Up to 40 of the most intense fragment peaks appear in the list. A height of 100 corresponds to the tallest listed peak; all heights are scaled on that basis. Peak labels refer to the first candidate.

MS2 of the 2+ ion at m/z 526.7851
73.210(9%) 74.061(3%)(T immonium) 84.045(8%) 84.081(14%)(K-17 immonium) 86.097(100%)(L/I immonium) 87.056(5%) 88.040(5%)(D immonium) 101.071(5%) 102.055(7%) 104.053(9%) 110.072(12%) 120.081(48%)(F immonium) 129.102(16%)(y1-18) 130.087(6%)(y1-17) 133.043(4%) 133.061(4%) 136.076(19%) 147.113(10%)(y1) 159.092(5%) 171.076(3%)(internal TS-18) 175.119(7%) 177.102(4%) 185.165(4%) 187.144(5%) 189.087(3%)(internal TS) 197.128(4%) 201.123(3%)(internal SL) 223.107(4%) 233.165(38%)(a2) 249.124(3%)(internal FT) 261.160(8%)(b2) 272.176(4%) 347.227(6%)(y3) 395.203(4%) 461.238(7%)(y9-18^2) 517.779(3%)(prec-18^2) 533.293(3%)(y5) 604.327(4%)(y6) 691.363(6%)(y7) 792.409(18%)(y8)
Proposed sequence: LFTSAADSLK
ID confidence: very high, 99%
Elemental formula: C47H77N11O16 | Calculated monoisotopic mass: 1051.5550 Da | Error: +0.6 ppm | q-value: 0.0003 | Protein's organism: Nematostella vectensis | Precursor neutral mass: 1051.556 Da | Order not shown by the fragments: L1-F2, A6-D7, S8-L9

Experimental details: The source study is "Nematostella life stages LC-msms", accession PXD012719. The analysed material came from Nematostella vectensis. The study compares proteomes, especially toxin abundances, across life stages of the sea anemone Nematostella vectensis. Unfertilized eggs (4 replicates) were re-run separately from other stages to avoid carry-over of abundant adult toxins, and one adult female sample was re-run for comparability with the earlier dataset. The sample was digested using trypsin. The fragmentation method was HCD, and the measurements were made on Q Exactive.